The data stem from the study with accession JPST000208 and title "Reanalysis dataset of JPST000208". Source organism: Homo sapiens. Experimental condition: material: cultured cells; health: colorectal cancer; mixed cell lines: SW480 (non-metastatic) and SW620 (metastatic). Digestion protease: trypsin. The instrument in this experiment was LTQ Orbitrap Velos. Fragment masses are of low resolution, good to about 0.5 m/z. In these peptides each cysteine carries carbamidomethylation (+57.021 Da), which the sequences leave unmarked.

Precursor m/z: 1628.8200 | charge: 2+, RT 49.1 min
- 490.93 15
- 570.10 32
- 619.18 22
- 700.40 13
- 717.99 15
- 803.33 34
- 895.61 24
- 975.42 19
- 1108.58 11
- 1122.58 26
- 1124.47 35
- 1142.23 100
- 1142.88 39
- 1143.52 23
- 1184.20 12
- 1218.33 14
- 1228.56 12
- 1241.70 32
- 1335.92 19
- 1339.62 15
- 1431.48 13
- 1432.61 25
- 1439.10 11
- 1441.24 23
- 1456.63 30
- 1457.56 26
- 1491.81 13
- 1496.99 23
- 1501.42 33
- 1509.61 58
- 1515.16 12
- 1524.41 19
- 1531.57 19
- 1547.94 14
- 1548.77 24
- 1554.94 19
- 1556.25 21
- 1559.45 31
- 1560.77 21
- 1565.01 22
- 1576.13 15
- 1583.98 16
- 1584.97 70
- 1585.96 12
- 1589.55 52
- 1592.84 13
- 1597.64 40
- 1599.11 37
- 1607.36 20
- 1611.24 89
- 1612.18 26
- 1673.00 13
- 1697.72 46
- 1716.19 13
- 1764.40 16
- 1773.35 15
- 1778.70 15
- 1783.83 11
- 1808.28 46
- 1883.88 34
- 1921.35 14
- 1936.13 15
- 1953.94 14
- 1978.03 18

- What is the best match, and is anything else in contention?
  HTHVQDGEAGGITQQIGATNVPLEAINEQTK
P(correct): 99%

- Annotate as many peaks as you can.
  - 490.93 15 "unassigned"
- 570.10 32 "unassigned"
- 619.18 22 "y5"
- 700.40 13 "b6-H2O"
- 717.99 15 "b6"
- 803.33 34 "y7"
- 895.61 24 "unassigned"
- 975.42 19 "b9"
- 1108.58 11 "unassigned"
- 1122.58 26 "unassigned"
- 1124.47 35 "y10-H2O"
- 1142.23 100 "unassigned"
- 1142.88 39 "unassigned"
- 1143.52 23 "unassigned"
- 1184.20 12 "unassigned"
- 1218.33 14 "unassigned"
- 1228.56 12 "unassigned"
- 1241.70 32 "y11 or y24^2+"
- 1335.92 19 "unassigned"
- 1339.62 15 "unassigned"
- 1431.48 13 "b14"
- 1432.61 25 "unassigned"
- 1439.10 11 "unassigned"
- 1441.24 23 "y28^2+ or b28^2+"
- 1456.63 30 "y13"
- 1457.56 26 "y13 iso1"
- 1491.81 13 "unassigned"
- 1496.99 23 "unassigned"
- 1501.42 33 "unassigned"
- 1509.61 58 "y29^2+ or y14-H2O"
- 1515.16 12 "unassigned"
- 1524.41 19 "unassigned"
- 1531.57 19 "unassigned"
- 1547.94 14 "unassigned"
- 1548.77 24 "unassigned"
- 1554.94 19 "unassigned"
- 1556.25 21 "unassigned"
- 1559.45 31 "b15"
- 1560.77 21 "unassigned"
- 1565.01 22 "unassigned"
- 1576.13 15 "unassigned"
- 1583.98 16 "unassigned"
- 1584.97 70 "y15"
- 1585.96 12 "y15 iso1"
- 1589.55 52 "unassigned"
- 1592.84 13 "unassigned"
- 1597.64 40 "unassigned"
- 1599.11 37 "unassigned"
- 1607.36 20 "unassigned"
- 1611.24 89 "unassigned"
- 1612.18 26 "unassigned"
- 1673.00 13 "unassigned"
- 1697.72 46 "y16"
- 1716.19 13 "unassigned"
- 1764.40 16 "unassigned"
- 1773.35 15 "unassigned"
- 1778.70 15 "unassigned"
- 1783.83 11 "b18-NH3"
- 1808.28 46 "unassigned"
- 1883.88 34 "b19-H2O"
- 1921.35 14 "unassigned"
- 1936.13 15 "unassigned"
- 1953.94 14 "y18"
- 1978.03 18 "unassigned"